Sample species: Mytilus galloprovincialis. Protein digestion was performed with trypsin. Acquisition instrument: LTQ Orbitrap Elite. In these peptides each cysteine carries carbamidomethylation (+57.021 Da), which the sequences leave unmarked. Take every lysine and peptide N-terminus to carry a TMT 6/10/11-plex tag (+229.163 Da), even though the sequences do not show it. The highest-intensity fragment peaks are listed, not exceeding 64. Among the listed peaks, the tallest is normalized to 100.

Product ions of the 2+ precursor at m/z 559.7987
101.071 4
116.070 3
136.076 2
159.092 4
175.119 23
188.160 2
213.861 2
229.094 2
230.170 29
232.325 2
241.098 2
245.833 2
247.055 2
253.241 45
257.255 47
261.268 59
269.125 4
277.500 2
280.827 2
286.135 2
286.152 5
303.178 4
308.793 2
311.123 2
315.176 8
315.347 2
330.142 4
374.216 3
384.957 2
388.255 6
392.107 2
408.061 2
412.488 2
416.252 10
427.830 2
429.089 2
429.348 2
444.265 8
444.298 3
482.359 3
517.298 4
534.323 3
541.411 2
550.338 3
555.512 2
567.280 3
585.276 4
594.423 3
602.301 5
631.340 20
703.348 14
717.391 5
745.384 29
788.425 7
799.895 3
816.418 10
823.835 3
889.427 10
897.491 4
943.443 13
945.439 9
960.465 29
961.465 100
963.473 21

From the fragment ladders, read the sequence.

A precursor at m/z 559.7987 with charge 2+ means a neutral mass of 1117.583 Da.

Here is the y series, read from the C-terminus and starting from water plus a proton (19.018):
y1 175.119: +156.101 = R
y2 303.178: +128.059 = Q
y3 374.216: +71.038 = A
y5 602.301: +228.085 = tentatively M + P, or N + N, order unknown
y6 703.348: +101.047 = T
How far from the last y ion to MH+? 415.24 = W with the terminal +229.16

Beginning at a proton (1.007), read the b ions from the N-terminus:
b1 416.252: +415.245 = W with the terminal +229.16
b2 517.298: +101.046 = T
b3 631.340: +114.042 = N
b4 745.384: +114.044 = N
b5 816.418: +71.034 = A
Spacing between the final b ion and MH+ minus water: 284.16 = tentatively Q + R, order unknown

The peptide WTNNAQR is the match, with a theoretical mass of 1117.583 Da.

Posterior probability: 99%
Peak labels:
Q immonium: 101.071
W immonium: 159.092
y1: 175.119
whole tag: 230.170
y2-NH3: 286.152
y2: 303.178
TNN internal: 330.142
y3: 374.216
a1: 388.255
b1: 416.252
b2: 517.298
y5-NH3: 585.276
y5: 602.301
b3: 631.340
y6: 703.348
a4: 717.391
b4: 745.384
a5: 788.425
b5: 816.418